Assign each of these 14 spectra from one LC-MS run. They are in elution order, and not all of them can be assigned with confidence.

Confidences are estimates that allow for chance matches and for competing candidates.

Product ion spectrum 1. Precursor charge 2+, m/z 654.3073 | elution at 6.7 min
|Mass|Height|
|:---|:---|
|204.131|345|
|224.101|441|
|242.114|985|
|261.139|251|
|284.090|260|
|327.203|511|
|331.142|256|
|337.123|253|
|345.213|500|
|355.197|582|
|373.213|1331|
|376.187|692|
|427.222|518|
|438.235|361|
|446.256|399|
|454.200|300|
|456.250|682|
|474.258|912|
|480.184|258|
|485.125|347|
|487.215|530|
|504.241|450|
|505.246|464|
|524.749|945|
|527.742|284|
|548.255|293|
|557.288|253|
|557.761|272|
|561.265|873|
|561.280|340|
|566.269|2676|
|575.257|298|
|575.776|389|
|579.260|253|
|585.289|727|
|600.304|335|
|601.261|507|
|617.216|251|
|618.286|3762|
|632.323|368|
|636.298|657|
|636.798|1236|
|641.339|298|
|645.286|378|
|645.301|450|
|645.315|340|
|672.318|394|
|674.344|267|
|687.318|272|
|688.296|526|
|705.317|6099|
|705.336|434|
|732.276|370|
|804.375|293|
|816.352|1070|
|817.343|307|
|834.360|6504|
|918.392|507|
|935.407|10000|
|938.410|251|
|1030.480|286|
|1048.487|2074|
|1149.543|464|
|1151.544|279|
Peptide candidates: none found

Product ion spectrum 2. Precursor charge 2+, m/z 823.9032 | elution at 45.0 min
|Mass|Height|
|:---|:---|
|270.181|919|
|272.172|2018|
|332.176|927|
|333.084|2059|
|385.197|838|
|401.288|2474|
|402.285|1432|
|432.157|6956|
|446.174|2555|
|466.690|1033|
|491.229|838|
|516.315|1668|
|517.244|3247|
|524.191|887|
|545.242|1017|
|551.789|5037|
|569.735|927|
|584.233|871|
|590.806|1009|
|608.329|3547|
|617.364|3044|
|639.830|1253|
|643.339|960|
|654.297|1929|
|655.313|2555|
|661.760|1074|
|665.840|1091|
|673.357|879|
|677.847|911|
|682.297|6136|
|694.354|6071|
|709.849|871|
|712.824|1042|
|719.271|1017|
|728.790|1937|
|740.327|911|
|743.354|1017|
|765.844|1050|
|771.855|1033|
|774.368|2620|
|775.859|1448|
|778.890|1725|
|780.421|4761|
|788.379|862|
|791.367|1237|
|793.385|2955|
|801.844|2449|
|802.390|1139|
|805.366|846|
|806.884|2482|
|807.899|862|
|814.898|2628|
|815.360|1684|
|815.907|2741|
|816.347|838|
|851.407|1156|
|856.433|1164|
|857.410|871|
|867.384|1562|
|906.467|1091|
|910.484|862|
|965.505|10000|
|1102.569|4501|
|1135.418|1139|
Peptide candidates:
  IC(cam)GDVHGQYTDLLR (75%)
Ion assignments: 401.288 -> y3, 432.157 -> int(C(cam)GDV), 446.174 -> b4, 516.315 -> y4, 517.244 -> a5, 545.242 -> b5, 551.789 -> y9 2+, 617.364 -> y5, 682.297 -> b6, 780.421 -> y6, 814.898 -> precursor-H2O 2+, 867.384 -> b8, 965.505 -> y8, 1102.569 -> y9

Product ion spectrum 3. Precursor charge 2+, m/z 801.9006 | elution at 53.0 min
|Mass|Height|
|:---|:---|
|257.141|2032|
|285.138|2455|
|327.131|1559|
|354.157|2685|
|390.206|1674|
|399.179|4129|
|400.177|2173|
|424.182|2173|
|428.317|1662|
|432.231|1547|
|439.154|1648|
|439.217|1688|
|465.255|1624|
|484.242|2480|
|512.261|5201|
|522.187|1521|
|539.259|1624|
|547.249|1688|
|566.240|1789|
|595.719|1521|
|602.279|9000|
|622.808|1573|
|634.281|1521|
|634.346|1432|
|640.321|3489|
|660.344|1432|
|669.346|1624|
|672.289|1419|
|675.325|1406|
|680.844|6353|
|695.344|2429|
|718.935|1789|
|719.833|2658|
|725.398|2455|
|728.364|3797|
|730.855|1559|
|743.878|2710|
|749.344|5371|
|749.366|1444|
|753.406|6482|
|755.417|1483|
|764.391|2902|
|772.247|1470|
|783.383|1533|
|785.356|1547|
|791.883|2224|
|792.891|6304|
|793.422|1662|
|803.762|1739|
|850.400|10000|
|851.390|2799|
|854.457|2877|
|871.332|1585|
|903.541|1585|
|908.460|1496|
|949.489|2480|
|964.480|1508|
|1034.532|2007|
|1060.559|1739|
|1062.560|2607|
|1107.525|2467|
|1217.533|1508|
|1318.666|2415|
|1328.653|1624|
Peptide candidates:
  FHNIQITFPDAN(deam)GK (75%)
Ion assignments: 257.141 -> a2, 285.138 -> b2, 399.179 -> b3, 512.261 -> b4, 602.279 -> y6, 640.321 -> b5, 719.833 -> b13-H2O 2+, 728.364 -> y13 2+, 749.344 -> y7, 753.406 -> b6, 792.891 -> precursor-H2O 2+, 850.400 -> y8, 854.457 -> b7, 1318.666 -> y12

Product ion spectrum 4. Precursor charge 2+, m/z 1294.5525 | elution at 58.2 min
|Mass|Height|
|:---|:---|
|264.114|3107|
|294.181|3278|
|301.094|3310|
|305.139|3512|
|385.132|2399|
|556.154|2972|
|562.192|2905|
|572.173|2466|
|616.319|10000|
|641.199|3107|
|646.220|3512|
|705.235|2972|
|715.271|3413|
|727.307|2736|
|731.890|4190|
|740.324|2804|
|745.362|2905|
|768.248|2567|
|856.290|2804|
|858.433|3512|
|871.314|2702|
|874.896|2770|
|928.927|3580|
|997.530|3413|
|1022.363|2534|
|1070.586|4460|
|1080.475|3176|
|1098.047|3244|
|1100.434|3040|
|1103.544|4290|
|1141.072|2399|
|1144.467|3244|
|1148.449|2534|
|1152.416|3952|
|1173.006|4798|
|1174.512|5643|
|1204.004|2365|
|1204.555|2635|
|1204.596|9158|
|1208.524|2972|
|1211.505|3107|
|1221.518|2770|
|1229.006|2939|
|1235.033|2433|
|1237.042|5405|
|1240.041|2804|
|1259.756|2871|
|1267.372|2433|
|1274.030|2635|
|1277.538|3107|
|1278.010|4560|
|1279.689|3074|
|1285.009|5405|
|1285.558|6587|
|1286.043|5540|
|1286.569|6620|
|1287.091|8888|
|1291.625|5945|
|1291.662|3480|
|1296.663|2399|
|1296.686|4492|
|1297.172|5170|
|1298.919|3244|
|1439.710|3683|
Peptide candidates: unassigned

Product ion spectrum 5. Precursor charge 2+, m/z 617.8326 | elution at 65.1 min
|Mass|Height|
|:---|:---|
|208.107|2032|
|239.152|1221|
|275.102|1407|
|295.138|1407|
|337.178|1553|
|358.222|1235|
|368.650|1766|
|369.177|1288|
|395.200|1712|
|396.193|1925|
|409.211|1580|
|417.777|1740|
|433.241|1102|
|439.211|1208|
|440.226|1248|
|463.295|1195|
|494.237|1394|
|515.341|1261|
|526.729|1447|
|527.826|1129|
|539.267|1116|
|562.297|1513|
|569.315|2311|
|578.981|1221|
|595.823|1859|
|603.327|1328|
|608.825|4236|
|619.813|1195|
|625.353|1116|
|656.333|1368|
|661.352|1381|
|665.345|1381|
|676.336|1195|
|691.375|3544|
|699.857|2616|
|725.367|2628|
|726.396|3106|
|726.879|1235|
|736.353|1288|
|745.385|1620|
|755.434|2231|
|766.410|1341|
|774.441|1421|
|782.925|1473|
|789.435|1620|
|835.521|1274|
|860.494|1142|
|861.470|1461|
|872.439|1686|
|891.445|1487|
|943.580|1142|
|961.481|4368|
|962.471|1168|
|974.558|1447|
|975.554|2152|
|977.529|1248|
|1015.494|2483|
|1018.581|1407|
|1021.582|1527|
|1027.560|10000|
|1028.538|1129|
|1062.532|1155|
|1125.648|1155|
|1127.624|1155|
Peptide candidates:
  QPST(-h2o)LFSFAVR (15%)
  QPS(-h2o)TLFSFAVR (10%)
Ion assignments, assuming the first: 208.107 -> b2-H2O, 295.138 -> b3-H2O, 396.193 -> b4, 562.297 -> y5-NH3, 608.825 -> precursor-H2O 2+, 656.333 -> b6, 725.367 -> b7-H2O, 726.396 -> y6, 872.439 -> b8-H2O, 961.481 -> b9

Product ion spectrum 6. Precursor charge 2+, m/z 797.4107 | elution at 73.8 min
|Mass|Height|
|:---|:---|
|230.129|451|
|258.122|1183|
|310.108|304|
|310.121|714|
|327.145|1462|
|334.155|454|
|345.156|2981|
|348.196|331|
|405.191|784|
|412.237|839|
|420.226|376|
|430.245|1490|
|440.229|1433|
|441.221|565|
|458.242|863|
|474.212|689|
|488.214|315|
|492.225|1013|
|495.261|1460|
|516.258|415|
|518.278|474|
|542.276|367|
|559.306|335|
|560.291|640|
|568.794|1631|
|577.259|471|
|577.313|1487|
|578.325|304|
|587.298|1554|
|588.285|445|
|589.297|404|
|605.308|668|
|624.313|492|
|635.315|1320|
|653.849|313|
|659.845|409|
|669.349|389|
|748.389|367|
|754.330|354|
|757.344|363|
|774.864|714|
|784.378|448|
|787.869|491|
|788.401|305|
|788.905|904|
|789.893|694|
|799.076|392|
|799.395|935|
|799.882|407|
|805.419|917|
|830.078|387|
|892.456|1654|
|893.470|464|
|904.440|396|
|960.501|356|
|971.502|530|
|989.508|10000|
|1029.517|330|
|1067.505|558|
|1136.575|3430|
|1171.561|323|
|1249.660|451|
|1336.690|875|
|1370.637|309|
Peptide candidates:
  WASIFP(ox)AGISQC(cam)LK (45%)
Ion assignments: 230.129 -> a2, 258.122 -> b2, 327.145 -> b3-H2O, 345.156 -> b3, 420.226 -> y3, 430.245 -> a4, 440.229 -> b4-H2O, 458.242 -> b4, 495.261 -> y9 2+, 568.794 -> y10 2+, 577.313 -> a5, 587.298 -> b5-H2O, 605.308 -> b5, 635.315 -> y5, 659.845 -> y12-H2O 2+, 748.389 -> y6, 788.401 -> precursor-H2O 2+, 788.905 -> precursor-NH3 2+, 805.419 -> y7, 971.502 -> y9-H2O, 989.508 -> y9, 1136.575 -> y10, 1249.660 -> y11, 1336.690 -> y12

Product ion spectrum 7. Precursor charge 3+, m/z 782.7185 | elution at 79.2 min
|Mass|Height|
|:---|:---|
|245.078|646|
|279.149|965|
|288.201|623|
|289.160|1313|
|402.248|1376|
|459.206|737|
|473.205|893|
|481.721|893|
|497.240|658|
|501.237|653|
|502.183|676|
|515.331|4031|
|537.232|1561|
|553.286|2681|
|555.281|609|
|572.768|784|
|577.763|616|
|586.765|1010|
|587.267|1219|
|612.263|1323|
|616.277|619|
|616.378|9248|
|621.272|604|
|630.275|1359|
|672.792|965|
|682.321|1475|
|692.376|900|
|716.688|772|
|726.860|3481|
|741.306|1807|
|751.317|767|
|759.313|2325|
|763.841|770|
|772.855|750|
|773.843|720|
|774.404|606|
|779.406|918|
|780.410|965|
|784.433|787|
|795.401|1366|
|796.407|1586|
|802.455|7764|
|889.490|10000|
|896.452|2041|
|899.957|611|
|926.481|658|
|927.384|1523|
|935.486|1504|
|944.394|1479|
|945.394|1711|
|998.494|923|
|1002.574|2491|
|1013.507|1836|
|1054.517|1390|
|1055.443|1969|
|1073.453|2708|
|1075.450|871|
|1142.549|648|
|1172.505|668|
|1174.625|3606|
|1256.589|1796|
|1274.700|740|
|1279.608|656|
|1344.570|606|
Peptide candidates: unknown

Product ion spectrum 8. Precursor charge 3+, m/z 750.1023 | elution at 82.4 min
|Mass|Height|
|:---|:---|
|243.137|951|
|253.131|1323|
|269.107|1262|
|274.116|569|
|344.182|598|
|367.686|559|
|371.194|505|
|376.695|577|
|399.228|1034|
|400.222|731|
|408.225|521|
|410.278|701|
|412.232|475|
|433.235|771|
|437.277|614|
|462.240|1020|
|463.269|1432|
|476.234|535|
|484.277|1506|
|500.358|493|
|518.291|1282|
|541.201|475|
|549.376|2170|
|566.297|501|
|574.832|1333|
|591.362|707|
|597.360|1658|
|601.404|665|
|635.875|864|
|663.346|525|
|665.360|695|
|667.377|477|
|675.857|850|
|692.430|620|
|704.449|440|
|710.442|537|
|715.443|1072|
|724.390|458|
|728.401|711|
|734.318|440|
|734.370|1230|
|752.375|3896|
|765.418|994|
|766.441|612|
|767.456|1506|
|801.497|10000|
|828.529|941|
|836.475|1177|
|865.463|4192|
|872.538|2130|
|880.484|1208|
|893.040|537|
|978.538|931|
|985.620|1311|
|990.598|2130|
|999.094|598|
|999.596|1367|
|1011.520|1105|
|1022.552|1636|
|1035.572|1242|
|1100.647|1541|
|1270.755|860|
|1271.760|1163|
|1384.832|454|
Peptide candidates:
  HMPISSLIIGVDLAPIKPIPH (90%)
PTMs: none | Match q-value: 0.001 | Termini: one end was not made by the enzyme
Ion assignments: 253.131 -> y2, 269.107 -> b2, 410.278 -> int(APIK), 463.269 -> y4, 549.376 -> int(PIKPI), 574.832 -> b11 2+, 591.362 -> y5, 704.449 -> y6, 801.497 -> y7, 872.538 -> y8, 985.620 -> y9, 990.598 -> y19 2+, 1100.647 -> y10

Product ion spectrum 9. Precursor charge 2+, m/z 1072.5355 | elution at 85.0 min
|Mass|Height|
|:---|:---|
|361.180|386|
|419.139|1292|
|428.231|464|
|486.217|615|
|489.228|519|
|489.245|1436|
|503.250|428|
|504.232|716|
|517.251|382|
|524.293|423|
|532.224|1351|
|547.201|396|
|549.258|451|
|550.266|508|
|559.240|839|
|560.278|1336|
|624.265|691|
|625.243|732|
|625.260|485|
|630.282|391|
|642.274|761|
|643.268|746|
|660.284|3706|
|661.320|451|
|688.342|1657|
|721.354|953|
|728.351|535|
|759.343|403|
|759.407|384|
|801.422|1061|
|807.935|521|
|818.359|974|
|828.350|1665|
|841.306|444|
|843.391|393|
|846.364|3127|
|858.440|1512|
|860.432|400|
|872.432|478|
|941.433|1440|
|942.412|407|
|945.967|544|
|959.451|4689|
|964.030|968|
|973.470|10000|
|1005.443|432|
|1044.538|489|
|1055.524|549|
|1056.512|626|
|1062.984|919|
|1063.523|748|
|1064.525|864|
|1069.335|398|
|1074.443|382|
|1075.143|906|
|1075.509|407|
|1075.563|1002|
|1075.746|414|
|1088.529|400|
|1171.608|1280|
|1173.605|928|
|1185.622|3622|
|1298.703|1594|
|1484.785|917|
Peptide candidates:
  TDDSLQWLLVN(deam)GIQAQEGR (99%)
PTMs: deamidation on N11 | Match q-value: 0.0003
Ion assignments: 361.180 -> y3, 419.139 -> b4, 428.231 -> int(LQW), 489.245 -> y4, 504.232 -> a5, 532.224 -> b5, 560.278 -> y5, 642.274 -> b6-H2O, 643.268 -> b6-NH3, 660.284 -> b6, 688.342 -> y6, 801.422 -> y7, 828.350 -> b7-H2O, 846.364 -> b7, 858.440 -> y8, 941.433 -> b8-H2O, 942.412 -> b8-NH3, 959.451 -> b8, 973.470 -> y9, 1063.523 -> precursor-H2O 2+, 1171.608 -> b10, 1185.622 -> y11, 1298.703 -> y12, 1484.785 -> y13

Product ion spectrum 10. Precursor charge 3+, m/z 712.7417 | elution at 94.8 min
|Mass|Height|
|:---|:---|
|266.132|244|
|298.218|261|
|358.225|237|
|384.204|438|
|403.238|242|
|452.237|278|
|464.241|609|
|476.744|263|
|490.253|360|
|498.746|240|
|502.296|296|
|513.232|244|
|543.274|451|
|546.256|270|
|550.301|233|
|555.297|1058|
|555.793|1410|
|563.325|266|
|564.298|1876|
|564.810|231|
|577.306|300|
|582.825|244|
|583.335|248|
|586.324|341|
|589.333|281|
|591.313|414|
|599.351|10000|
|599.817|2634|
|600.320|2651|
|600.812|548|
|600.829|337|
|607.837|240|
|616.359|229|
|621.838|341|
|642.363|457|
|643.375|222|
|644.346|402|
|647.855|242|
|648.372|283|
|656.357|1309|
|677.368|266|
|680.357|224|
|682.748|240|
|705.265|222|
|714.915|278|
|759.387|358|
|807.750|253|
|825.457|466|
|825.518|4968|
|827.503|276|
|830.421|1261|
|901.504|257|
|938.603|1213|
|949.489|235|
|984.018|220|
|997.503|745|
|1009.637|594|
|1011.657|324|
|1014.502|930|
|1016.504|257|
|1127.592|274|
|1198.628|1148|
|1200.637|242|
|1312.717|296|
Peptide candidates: none found

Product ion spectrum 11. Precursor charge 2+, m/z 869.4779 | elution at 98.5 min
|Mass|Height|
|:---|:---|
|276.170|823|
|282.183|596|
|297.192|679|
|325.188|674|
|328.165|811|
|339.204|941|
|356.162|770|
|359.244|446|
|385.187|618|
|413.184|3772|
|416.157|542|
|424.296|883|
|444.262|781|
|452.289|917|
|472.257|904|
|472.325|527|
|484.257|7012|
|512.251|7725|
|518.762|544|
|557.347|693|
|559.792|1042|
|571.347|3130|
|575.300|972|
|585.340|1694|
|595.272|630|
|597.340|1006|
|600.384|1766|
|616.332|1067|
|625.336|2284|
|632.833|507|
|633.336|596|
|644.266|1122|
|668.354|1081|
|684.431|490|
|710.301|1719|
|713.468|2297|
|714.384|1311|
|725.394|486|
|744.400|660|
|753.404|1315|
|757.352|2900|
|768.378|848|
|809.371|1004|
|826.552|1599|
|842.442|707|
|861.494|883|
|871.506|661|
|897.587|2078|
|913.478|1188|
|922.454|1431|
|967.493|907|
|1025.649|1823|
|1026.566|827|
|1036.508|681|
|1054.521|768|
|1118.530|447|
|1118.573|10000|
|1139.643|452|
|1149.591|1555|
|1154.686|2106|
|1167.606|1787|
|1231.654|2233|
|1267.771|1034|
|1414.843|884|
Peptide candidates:
  DYHIDLPISLPALGIT (99%)
PTMs: none | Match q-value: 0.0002 | Termini: one end was not made by the enzyme
Ion assignments: 282.183 -> int(LPA), 339.204 -> int(PALG), 416.157 -> b3, 452.289 -> int(PALGI), 518.762 -> b9-H2O 2+, 571.347 -> y6, 575.300 -> b10-H2O 2+, 632.833 -> b11 2+, 633.336 -> b11 2+ iso1, 644.266 -> b5, 668.354 -> b12 2+, 684.431 -> y7, 744.400 -> b14-H2O 2+, 753.404 -> b14 2+, 757.352 -> b6, 967.493 -> b8, 1036.508 -> b9-H2O, 1054.521 -> b9, 1149.591 -> b10-H2O, 1167.606 -> b10

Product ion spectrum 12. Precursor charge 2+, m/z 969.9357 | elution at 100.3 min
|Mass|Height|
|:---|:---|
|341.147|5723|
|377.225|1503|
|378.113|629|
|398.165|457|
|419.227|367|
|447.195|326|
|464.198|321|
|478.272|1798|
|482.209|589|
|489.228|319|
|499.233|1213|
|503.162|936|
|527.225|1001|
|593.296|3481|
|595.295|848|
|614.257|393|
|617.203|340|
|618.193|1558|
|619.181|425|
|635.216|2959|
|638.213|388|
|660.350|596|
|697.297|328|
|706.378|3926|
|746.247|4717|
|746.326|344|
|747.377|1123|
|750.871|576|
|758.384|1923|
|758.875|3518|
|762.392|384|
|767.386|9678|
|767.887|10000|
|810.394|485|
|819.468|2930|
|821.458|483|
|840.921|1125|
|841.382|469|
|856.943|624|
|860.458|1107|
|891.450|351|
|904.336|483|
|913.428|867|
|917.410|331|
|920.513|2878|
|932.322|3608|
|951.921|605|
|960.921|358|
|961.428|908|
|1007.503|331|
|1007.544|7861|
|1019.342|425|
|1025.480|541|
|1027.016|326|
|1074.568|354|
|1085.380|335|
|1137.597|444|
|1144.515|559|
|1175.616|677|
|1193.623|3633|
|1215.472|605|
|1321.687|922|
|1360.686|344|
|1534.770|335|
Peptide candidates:
  C(pyrocam)DFPDQWSTLLDTMVK (75%)
Ion assignments: 341.147 -> int(PDQ), 377.225 -> y3, 378.113 -> a3, 478.272 -> y4, 503.162 -> b4, 527.225 -> int(PDQW), 593.296 -> y5, 614.257 -> int(PDQWS), 618.193 -> b5, 706.378 -> y6, 746.247 -> b6, 758.384 -> y13-H2O 2+, 758.875 -> y13-NH3 2+, 767.386 -> y13 2+, 767.887 -> y13 2+ iso1, 819.468 -> y7, 840.921 -> y14 2+, 904.336 -> a7, 920.513 -> y8, 932.322 -> b7, 960.921 -> precursor-H2O 2+, 961.428 -> precursor-NH3 2+, 1007.544 -> y9, 1175.616 -> y10-H2O, 1193.623 -> y10, 1215.472 -> b10-H2O, 1321.687 -> y11

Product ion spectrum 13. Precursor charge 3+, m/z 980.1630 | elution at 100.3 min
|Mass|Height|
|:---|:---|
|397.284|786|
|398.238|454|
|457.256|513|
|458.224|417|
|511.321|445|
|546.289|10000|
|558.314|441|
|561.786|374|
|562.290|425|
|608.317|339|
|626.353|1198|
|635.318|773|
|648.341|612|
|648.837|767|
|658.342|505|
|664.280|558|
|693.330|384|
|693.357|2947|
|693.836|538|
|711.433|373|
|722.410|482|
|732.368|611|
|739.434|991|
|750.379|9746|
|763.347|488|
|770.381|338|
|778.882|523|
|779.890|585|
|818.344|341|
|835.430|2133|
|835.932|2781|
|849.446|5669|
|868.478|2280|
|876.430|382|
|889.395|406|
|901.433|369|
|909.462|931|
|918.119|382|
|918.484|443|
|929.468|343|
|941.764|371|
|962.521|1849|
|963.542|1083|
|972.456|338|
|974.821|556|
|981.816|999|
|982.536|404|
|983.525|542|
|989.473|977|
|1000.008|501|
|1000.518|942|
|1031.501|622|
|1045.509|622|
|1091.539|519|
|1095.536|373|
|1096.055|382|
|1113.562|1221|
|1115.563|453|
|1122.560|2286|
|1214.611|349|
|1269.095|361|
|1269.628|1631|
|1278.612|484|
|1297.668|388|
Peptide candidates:
  AVVLNDIENMNVENLFC(cam)IVGFPNTSK with an M+1 precursor (65%)
  AVVLNDIENMN(deam)VENLFC(cam)IVGFPNTSK (5%)
  AVVLNDIENMNVEN(deam)LFC(cam)IVGFPNTSK (5%)
  AVVLNDIEN(deam)MNVENLFC(cam)IVGFPNTSK (5%)
From protein: DUF4139 domain-containing protein (EDS130_LOCUS15071, A0A814CHU0)
Ion assignments, assuming the first: 546.289 -> y5, 561.786 -> y10 2+, 562.290 -> y10 2+ iso1, 635.318 -> y11 2+, 693.357 -> y6, 732.368 -> y7-H2O, 750.379 -> y7, 849.446 -> y8, 962.521 -> y9, 1122.560 -> y10, 1269.095 -> y22-H2O 2+, 1269.628 -> y11

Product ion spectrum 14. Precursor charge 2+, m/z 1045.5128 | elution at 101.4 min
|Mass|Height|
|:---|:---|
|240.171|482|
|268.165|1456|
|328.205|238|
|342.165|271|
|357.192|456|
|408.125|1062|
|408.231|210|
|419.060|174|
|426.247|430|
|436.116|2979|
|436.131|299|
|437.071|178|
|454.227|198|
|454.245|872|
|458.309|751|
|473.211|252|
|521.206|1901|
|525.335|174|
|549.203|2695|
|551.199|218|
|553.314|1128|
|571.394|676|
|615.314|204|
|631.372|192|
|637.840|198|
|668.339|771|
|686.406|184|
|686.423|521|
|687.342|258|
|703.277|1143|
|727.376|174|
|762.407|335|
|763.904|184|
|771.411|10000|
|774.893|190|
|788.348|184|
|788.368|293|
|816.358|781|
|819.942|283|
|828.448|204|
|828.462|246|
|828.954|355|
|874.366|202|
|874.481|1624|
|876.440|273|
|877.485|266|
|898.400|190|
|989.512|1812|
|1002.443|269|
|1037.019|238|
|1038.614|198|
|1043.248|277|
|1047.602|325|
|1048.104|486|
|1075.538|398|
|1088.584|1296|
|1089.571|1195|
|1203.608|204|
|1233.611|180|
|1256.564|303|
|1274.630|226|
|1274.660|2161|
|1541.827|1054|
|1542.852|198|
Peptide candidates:
  C(pyrocam)EYIPGIWVDGMDILAVR (70%)
Ion assignments: 268.165 -> int(IPG), 357.192 -> int(GIW), 408.125 -> a3, 436.116 -> b3, 454.245 -> int(PGIW), 458.309 -> y4, 521.206 -> a4, 549.203 -> b4, 553.314 -> int(PGIWV), 571.394 -> y5, 637.840 -> y11 2+, 668.339 -> int(PGIWVD), 686.423 -> y6, 703.277 -> b6, 762.407 -> y14-H2O 2+, 771.411 -> y14 2+, 788.368 -> a7, 816.358 -> b7, 874.481 -> y8, 989.512 -> y9, 1002.443 -> b8, 1088.584 -> y10, 1274.660 -> y11, 1541.827 -> y14

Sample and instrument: The sample derives from Adineta vaga. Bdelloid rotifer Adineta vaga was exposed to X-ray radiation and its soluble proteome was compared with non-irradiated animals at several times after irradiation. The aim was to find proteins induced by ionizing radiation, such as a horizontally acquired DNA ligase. Experimental condition: material: whole animal soluble protein extract. Peptides were produced with trypsin as the protease. The data come from timsTOF Pro.